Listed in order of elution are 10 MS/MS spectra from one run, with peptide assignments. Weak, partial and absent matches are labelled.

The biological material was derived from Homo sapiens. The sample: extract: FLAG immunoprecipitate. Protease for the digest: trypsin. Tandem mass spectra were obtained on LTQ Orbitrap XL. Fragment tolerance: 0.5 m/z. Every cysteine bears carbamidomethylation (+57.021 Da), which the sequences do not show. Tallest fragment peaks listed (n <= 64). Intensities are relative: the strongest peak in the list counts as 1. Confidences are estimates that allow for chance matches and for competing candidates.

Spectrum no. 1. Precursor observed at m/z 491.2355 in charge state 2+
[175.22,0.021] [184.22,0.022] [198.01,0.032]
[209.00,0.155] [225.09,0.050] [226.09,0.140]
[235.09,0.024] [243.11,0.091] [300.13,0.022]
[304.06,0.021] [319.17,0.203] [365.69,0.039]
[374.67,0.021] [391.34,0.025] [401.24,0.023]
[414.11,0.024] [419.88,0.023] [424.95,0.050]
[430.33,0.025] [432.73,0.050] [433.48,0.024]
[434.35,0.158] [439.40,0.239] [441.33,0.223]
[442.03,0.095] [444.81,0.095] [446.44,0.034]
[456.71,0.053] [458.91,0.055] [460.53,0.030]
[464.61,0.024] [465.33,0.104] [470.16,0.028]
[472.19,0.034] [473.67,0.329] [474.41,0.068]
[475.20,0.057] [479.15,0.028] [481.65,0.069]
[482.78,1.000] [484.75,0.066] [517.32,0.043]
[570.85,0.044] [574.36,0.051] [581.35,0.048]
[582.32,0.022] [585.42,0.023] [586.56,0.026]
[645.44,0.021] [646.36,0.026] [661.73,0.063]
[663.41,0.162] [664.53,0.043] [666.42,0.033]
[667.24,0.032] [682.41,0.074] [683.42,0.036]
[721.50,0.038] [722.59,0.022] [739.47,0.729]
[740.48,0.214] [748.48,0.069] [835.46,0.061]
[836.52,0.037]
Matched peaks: 226.09: b2-NH3 | 243.11: b2 | 300.13: b3 | 319.17: y3 | 401.24: b4 | 434.35: y4 | 581.35: y5 | 582.32: y5 iso1 | 645.44: b6-H2O | 646.36: b6-NH3 | 663.41: b6 | 682.41: y6 | 683.42: y6 iso1 | 721.50: y7-H2O | 722.59: y7-H2O iso1 | 739.47: y7 | 740.48: y7 iso1 | 835.46: b8 | 836.52: b8 iso1
Potential peptides:
1. NKGTFDGDK, 0.99
Elemental formula: C41H64N12O16; Explained intensity: 37%

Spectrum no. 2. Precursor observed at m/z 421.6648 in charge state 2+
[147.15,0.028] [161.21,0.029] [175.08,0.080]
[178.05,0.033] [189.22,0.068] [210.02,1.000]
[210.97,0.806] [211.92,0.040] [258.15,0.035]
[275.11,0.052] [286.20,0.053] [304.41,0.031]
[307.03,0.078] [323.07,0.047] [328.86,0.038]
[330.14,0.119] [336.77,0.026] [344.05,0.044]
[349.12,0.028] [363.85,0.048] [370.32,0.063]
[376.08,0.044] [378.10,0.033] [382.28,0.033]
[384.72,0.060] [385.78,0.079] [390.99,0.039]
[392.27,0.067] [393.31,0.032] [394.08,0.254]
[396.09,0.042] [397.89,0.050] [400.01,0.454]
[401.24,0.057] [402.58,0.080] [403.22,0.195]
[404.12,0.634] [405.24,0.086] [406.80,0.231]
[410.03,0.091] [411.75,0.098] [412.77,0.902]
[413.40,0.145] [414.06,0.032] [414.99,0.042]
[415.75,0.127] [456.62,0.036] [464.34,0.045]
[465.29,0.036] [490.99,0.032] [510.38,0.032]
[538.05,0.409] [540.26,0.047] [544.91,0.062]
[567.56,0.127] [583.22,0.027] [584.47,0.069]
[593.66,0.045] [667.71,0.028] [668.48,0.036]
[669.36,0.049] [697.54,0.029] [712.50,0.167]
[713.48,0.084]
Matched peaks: -
Potential peptides: unidentified

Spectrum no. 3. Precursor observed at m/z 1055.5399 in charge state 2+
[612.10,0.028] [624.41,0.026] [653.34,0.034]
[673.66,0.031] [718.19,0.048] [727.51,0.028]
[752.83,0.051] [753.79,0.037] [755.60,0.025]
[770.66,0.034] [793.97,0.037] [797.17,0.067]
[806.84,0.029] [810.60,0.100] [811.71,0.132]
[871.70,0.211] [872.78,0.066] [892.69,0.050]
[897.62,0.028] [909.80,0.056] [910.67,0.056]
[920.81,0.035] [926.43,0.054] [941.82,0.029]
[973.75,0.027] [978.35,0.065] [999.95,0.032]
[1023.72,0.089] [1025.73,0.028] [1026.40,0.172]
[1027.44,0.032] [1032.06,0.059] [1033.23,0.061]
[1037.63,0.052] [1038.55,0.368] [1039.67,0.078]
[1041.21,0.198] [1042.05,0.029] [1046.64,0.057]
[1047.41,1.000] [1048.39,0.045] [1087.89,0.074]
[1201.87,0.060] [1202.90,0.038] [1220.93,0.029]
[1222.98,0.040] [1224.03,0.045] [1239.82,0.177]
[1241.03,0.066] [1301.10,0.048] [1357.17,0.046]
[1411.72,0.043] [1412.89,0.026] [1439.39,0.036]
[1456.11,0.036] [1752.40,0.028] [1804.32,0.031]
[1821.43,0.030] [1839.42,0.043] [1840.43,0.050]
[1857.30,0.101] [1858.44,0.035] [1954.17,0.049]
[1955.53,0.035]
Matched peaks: 673.66: b6 | 755.60: y7-NH3 | 810.60: b7 | 871.70: y8 | 872.78: y8 iso1 | 892.69: b8-NH3 | 909.80: b8 | 1023.72: b9 | 1087.89: y10 | 1201.87: y11 | 1202.90: y11 iso1 | 1239.82: b11 | 1857.30: y17 | 1858.44: y17 iso1 | 1954.17: y18
Potential peptides:
1. RPGQSFHVNSEVNSVLSPR, 0.90
Elemental formula: C90H144N30O29; Explained intensity: 24%

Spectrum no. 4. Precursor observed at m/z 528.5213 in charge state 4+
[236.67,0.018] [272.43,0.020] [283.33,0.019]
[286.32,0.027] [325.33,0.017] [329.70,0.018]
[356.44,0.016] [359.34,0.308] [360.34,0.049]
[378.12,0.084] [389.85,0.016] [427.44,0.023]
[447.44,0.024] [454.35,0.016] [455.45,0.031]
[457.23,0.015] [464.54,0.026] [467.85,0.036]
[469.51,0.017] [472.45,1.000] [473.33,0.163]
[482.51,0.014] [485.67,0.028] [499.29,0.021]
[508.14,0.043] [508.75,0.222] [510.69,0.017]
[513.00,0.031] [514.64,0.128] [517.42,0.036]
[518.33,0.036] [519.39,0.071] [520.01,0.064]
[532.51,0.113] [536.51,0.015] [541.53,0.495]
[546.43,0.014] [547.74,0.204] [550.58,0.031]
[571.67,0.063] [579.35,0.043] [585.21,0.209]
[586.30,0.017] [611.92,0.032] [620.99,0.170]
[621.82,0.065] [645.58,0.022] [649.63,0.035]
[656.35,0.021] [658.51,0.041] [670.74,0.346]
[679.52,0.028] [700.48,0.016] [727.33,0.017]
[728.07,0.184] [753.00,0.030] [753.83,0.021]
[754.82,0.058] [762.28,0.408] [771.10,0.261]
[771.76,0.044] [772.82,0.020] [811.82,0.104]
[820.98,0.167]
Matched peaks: 378.12: y7^2+ | 472.45: y4 | 473.33: y4 iso1 | 658.51: y6 | 762.28: b15-H2O^2+ or b15-NH3^2+ | 771.10: b15^2+ | 811.82: b16-H2O^2+ or b16-NH3^2+
Potential peptides:
1. SAPIRSASQAEEEPSVEPVK, 0.90
Elemental formula: C89H147N25O34; Explained intensity: 35%

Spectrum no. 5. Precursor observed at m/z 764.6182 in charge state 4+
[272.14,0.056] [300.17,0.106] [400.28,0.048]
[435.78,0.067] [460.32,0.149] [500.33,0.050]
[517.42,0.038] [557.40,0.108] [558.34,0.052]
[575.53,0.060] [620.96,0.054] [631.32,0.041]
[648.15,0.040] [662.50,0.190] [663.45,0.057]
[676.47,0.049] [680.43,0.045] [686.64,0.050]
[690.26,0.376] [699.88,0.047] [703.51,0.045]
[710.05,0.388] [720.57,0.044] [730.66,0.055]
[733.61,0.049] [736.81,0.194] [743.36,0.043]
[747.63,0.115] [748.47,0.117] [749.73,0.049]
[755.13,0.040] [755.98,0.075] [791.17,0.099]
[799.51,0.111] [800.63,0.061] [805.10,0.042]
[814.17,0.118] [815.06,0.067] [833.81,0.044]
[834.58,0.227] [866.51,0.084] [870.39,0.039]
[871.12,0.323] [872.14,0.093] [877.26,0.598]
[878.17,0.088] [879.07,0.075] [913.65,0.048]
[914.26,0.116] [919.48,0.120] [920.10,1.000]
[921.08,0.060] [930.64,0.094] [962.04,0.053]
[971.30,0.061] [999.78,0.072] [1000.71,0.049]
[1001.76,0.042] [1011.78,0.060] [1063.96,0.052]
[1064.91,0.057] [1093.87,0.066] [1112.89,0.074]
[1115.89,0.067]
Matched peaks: 690.26: b12^2+ | 919.48: y23^3+
Potential peptides:
1. DNAKNTLYLQMSSLKSEDTALYYCAR, 0.35

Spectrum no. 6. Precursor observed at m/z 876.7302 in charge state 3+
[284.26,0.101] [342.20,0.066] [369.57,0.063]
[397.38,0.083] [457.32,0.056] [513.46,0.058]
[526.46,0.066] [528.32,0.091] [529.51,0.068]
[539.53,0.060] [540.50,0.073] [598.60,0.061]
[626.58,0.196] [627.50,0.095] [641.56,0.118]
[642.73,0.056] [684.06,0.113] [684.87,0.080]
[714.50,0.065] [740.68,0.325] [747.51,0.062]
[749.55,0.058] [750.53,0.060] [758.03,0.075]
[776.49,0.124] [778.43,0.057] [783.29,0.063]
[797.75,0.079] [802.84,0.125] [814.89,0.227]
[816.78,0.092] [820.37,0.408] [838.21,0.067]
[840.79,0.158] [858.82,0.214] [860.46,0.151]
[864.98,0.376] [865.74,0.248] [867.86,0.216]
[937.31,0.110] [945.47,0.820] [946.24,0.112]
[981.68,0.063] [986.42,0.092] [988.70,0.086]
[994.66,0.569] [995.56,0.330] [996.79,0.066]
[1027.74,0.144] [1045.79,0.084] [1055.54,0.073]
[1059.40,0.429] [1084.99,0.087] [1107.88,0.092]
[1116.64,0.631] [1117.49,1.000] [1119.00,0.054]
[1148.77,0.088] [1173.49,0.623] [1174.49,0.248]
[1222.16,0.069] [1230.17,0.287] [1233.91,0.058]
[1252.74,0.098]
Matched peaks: 284.26: b3 | 369.57: a4 | 397.38: b4 | 526.46: y4 | 626.58: y11^2+ | 641.56: b6 | 642.73: b6 iso1 | 684.06: y12^2+ | 740.68: b7 | 820.37: y21^3+ | 864.98: y15^2+ | 994.66: y17^2+ | 1059.40: y18^2+ | 1107.88: y19-H2O^2+ | 1116.64: y19^2+ | 1148.77: b10 | 1173.49: y20^2+
Potential peptides:
1. AVLIDEVCTM(ox)NDGPHSALYTM(ox)MK, 0.50
2. AVLIDEVCTM(ox)NDGPHSALYTMM(ox)K, 0.45
Positional isomers that this scan does not fully resolve.

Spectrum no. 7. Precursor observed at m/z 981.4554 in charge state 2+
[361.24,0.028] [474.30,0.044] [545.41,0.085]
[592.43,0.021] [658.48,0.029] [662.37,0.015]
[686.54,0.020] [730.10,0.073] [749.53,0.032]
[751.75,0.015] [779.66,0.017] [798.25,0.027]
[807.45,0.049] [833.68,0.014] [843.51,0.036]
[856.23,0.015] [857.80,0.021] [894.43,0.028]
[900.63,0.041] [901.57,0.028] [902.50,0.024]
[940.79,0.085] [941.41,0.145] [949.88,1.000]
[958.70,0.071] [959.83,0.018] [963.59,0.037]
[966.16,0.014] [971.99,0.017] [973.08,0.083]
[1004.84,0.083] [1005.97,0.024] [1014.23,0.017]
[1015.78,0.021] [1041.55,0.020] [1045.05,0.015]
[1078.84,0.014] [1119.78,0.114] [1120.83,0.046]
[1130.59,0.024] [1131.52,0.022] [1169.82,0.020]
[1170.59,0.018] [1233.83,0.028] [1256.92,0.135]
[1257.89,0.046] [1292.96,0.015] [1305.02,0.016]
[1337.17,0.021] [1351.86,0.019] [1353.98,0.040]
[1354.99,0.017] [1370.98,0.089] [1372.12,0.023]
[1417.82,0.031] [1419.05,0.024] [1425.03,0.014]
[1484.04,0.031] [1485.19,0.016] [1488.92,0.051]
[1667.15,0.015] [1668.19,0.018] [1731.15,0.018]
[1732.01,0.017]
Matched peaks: 361.24: y3 | 474.30: y4 | 545.41: y5 | 592.43: b5 | 658.48: y6 | 798.25: y14-H2O^2+ | 843.51: b7 | 857.80: y8 | 940.79: b8-H2O | 941.41: b8-NH3 | 958.70: b8 | 959.83: b8 iso1 | 1004.84: y9 | 1005.97: y9 iso1 | 1119.78: y10 | 1120.83: y10 iso1 | 1233.83: b10 | 1256.92: y11 | 1257.89: y11 iso1 | 1353.98: y12-NH3 | 1354.99: y12-NH3 iso1 | 1370.98: y12 | 1372.12: y12 iso1 | 1417.82: b12 | 1484.04: y13 | 1485.19: y13 iso1 | 1488.92: b13
Potential peptides:
1. SM(ox)DELNHDFQALALEGR, 0.99
Elemental formula: C82H128N24O30S; Explained intensity: 43%

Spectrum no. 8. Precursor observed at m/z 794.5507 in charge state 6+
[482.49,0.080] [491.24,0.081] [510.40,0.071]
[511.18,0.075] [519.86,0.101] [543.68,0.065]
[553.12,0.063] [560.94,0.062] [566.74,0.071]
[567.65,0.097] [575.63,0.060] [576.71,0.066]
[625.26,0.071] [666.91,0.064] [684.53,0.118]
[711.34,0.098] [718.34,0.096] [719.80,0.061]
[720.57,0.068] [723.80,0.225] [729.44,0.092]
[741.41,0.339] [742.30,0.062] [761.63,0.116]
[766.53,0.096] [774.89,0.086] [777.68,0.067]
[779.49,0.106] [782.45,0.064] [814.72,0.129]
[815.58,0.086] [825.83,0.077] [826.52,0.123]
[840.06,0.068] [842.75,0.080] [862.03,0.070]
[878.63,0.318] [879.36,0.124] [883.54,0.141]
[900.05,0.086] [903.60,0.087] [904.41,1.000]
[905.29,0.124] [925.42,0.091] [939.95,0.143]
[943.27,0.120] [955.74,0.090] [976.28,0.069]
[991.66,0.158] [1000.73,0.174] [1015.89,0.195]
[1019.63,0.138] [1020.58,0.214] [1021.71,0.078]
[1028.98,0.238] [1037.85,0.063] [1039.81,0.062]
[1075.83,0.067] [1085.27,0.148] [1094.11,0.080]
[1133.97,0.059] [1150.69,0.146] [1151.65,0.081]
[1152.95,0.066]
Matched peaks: -
Potential peptides: unidentified

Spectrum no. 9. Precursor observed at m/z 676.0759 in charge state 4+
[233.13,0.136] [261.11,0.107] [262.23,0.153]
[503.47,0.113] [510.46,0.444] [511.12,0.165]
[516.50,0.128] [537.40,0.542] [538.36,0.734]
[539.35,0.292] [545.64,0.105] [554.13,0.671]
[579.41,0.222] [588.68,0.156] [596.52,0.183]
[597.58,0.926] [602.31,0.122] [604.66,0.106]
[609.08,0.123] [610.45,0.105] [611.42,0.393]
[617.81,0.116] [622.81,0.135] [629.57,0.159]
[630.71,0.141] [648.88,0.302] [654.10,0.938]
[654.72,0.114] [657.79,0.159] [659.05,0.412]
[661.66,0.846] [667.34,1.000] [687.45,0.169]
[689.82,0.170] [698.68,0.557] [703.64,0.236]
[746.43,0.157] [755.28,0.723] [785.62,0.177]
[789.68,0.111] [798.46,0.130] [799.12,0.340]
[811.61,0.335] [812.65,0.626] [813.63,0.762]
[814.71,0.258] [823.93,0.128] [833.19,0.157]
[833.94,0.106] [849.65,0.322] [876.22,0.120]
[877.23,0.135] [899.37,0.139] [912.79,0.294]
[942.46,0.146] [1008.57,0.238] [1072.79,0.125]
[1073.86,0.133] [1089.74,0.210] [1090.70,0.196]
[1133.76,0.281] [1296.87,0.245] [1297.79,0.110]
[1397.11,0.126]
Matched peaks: 510.46: y9^2+ | 597.58: y11^2+ | 648.88: b13^2+ | 654.10: y12^2+ | 687.45: b8 | 698.68: b14^2+ | 703.64: y13^2+ | 755.28: b15^2+ | 798.46: b16^2+ | 833.19: b17-H2O^2+ | 849.65: y15^2+ | 899.37: y16^2+ | 1133.76: y21-H2O^2+ or b12
Potential peptides:
1. SESGGLGVSMVEYVLSSSPGDSCLRK, 0.90
Elemental formula: C112H185N31O42S2; Explained intensity: 29%

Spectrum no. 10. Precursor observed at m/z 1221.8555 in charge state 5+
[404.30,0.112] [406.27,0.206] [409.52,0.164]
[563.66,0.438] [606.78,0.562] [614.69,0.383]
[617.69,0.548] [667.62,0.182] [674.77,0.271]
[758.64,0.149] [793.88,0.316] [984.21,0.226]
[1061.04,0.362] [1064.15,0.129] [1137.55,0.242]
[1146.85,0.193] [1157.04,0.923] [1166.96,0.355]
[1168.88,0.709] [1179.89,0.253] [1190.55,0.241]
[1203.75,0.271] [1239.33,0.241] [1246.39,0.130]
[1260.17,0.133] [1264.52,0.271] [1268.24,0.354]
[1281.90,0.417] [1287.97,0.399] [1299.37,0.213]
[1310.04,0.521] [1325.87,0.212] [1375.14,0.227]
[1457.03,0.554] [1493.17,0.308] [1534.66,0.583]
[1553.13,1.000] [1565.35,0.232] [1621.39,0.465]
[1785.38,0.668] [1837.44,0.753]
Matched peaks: -
Potential peptides: unidentified